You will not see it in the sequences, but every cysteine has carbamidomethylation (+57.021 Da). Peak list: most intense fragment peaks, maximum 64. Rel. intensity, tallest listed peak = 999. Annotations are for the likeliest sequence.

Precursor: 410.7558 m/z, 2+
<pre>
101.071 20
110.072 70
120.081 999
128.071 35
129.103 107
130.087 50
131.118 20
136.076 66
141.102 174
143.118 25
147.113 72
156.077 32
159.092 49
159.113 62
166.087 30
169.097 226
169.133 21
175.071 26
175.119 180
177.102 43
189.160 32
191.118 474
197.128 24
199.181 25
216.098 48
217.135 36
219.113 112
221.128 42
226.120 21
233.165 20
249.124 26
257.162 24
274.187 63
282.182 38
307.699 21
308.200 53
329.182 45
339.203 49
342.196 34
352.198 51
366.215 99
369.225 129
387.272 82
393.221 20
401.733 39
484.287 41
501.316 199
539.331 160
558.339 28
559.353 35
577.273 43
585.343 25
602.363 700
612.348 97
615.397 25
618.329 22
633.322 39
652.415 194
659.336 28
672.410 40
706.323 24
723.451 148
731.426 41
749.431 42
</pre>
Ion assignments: 175.119: y1 +R, 369.225: y3 +PP, 539.331: y5 +GI, 652.415: y6 +L, 723.451: y7 +A, 169.097: b2 +PA, 282.182: b3 +L, 339.203: b4 +G, 352.198: y3-NH3, 141.102: a2, 308.200: internal IPP
Shortlist: {"PALGIPPR": "almost certain"}
Modified residues: none
Elemental formula: C38H65N11O9
Theoretical neutral mass: 819.4967 Da
Mass error: +0.5 ppm
Intensity explained: 24%
Precursor neutral mass: 819.497 Da
Residues the ladder does not order: none

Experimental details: Experimental condition: organism: Gallus gallus; fraction: high-pH fraction 7. The peptides come from proteins digested with trypsin. Note that the data were acquired on Q Exactive with HCD fragmentation.